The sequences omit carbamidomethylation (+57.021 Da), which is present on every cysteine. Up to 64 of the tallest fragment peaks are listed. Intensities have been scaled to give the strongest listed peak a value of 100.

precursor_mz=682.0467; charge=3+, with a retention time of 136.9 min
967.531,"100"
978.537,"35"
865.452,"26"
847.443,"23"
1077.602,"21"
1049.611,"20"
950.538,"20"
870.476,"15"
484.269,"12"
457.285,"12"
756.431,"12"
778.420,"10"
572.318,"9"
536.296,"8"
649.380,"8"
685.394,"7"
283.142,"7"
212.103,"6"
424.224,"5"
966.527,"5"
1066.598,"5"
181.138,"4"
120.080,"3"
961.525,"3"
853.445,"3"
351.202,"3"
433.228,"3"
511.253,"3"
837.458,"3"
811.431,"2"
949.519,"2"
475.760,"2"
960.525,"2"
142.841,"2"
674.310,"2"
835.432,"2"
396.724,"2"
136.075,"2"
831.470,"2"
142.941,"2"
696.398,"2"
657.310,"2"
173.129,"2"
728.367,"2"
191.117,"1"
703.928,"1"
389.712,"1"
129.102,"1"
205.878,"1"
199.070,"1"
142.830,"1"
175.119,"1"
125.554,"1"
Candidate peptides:
1) R(+6)FPELESLVPNALDYIR(+6)	99%
PTMs: a heavy SILAC label on R1 and a heavy SILAC label on R17; Formula: C81[13C]12H146N24O27; Calculated monoisotopic mass: 2043.1192 Da; Precursor error: -0.4 ppm; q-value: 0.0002; Organism: Homo sapiens; Precursor neutral mass: 2043.118 Da; Order not shown by the fragments: R1-E4, Y15-I16
Annotation:
967.531,"100" <y8>
978.537,"35" <b8>
865.452,"26" <b7>
847.443,"23" <b7-H2O>
1077.602,"21" <b9>
1049.611,"20" <a9>
950.538,"20" <a8>
870.476,"15" <y7>
484.269,"12" <y8^2+>
457.285,"12" <y3>
756.431,"12" <y6>
778.420,"10" <b6>
572.318,"9" <y4>
536.296,"8" <b4>
649.380,"8" <b5>
685.394,"7" <y5>
283.142,"7" <int. PNA>
212.103,"6" <int. PN>
424.224,"5" <b7-H2O^2+>
966.527,"5" <none>
1066.598,"5" <y9>
181.138,"4" <y1>
120.080,"3" <F immonium>
961.525,"3" <none>
853.445,"3" <y7-NH3>
351.202,"3" <none>
433.228,"3" <b7^2+>
511.253,"3" <int. PNALD>
837.458,"3" <a7>
811.431,"2" <none>
949.519,"2" <y8-H2O>
475.760,"2" <y8-NH3^2+>
960.525,"2" <b8-H2O>
142.841,"2" <none>
674.310,"2" <int. PNALDY>
835.432,"2" <none>
396.724,"2" <none>
136.075,"2" <Y immonium>
831.470,"2" <none>
142.941,"2" <none>
696.398,"2" <none>
657.310,"2" <none>
173.129,"2" <none>
728.367,"2" <none>
191.117,"1" <none>
703.928,"1" <none>
389.712,"1" <b6^2+>
129.102,"1" <none>
205.878,"1" <none>
199.070,"1" <none>
142.830,"1" <none>
175.119,"1" <none>
125.554,"1" <none>

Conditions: Organism(s): Homo sapiens. Recorded for this sample: strain: HEK293T; material: cells; extract: FLAG pull-down of PP7-tagged RNA. The enzyme used for digestion was trypsin. The measurements used Orbitrap Fusion as the mass spectrometer and HCD for fragmentation.